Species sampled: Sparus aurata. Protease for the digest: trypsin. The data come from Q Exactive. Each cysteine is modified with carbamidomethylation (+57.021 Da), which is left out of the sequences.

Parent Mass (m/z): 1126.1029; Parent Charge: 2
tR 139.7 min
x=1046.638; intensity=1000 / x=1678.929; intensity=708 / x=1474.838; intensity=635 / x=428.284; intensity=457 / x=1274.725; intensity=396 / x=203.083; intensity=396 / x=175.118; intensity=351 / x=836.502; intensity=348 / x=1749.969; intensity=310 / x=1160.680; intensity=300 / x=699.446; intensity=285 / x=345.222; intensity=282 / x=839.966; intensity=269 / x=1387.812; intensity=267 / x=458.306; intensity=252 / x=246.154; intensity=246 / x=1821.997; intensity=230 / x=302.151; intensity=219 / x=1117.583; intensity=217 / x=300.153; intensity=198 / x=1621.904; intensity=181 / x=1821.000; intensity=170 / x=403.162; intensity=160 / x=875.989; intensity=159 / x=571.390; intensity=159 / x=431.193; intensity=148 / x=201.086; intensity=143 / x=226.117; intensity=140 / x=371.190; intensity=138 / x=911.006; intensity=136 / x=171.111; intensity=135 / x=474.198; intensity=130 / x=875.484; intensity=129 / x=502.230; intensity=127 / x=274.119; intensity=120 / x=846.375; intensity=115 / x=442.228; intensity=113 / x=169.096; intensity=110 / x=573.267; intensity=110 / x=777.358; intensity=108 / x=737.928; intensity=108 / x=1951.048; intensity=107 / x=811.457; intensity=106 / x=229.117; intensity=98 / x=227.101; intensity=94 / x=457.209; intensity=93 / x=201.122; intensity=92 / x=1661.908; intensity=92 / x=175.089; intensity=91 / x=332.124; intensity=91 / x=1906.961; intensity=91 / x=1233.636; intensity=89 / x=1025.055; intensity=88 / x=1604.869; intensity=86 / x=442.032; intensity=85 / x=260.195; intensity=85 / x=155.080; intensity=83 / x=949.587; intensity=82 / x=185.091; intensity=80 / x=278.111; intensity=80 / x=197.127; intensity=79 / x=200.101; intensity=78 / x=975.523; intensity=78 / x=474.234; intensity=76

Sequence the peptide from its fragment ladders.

The precursor ion at m/z 1126.1029 carries charge 2+, so its neutral mass is 2250.191 Da.

Beginning at water plus a proton (19.018), read the y ions from the C-terminus:
y1 175.118: +156.100 = R
y2 246.154: +71.036 = A
y3 345.222: +99.068 = V
y4 458.306: +113.084 = L/I
y5 571.390: +113.084 = L/I
y6 699.446: +128.056 = Q
y7 836.502: +137.056 = H
y8 949.587: +113.085 = L/I
y9 1046.638: +97.051 = P
y10 1160.680: +114.042 = N
y11 1274.725: +114.045 = N
y12 1387.812: +113.087 = L/I
y13 1474.838: +87.026 = S
y14 1621.904: +147.066 = F
y15 1678.929: +57.025 = G
y16 1749.969: +71.040 = A
y17 1821.000: +71.031 = A
Difference between MH+ and the last y ion: 430.20 = a gap, left open

The b series is read from the N-terminus and starts from a proton (1.007):
b2 203.083: +202.076 = a gap (could be A + M, or D + S, or T + T, in either order)
b3 302.151: +99.068 = V
b4 431.193: +129.042 = E
b5 502.230: +71.037 = A
b6 573.267: +71.037 = A
b8 777.358: +204.091 = a gap (could be F + G, in either order)

Sequence with mass gaps: [202.076]VEAAGFSLNNPLHQLLVAR. L = Leu or Ile.

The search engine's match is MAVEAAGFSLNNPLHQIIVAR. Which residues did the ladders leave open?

The gap of 202.076 is MA, calculated 202.078.
The whole peptide comes to 2250.194 Da, against 2250.191 measured.

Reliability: secure
What each peak is:
171.11  internal-AV
175.09  a2+
175.12  y1+
200.10  internal-AAG
201.09  internal-EA
201.12  internal-SL
203.08  b2+
229.12  internal-VE
246.15  y2+
300.15  internal-AVE
302.15  b3+
345.22  y3+
371.19  internal-AVEA
431.19  b4+
458.31  y4+
474.23  a5+
502.23  b5+
571.39  y5+
573.27  b6+
699.45  y6+
737.93  y13++
777.36  b8+
811.46  y14++
836.50  y7+
839.97  y15++
846.38  b9-H2O+
875.48  y16++
875.99  y16++ M+1
911.01  y17++
949.59  y8+
975.52  y18++
1025.06  y19++
1046.64  y9+
1117.58  precursor-NH3++
1160.68  y10+
1274.73  y11+
1387.81  y12+
1474.84  y13+
1604.87  y14-NH3+
1621.90  y14+
1661.91  y15-NH3+
1678.93  y15+
1749.97  y16+
1821.00  y17+
1822.00  y17+ M+1
1906.96  b18+